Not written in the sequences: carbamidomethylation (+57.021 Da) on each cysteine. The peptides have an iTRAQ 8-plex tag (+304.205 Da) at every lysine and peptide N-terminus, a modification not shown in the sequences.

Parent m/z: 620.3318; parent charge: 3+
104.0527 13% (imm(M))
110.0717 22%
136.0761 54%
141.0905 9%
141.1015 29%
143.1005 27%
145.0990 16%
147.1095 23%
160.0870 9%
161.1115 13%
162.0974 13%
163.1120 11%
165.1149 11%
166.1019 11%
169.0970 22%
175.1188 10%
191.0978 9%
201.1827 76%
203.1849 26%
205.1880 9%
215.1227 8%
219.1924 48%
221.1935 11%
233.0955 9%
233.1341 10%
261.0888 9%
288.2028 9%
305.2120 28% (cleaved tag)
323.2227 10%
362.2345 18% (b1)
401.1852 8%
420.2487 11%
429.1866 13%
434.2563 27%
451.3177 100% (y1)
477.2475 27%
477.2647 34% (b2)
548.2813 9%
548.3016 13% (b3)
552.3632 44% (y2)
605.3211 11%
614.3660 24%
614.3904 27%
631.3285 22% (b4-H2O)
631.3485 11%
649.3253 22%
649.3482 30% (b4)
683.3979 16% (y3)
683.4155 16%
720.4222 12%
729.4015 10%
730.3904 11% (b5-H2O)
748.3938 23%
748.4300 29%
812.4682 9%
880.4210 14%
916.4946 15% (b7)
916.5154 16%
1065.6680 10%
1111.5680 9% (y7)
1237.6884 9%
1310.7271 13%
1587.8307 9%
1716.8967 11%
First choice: GN[Deamidated]ATVPAMEMTK (99%)
Mods: deamidation on N2
Monoisotopic mass: 1857.9790 Da
Precursor error: -2.9 ppm
Share of listed intensity explained: 29%
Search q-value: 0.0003
Precursor neutral mass: 1857.974 Da
Residues whose order the peaks leave open: P6-A7, M8-E9

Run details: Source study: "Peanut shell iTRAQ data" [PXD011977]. The sample under study is from Arachis hypogaea. Experimental condition: run type: fraction series; material: shell; extract: high-pH reversed-phase peptide fraction; itraq channels: mixed treatment conditions. Proteolysis: trypsin. For these measurements the instrument was TripleTOF 5600.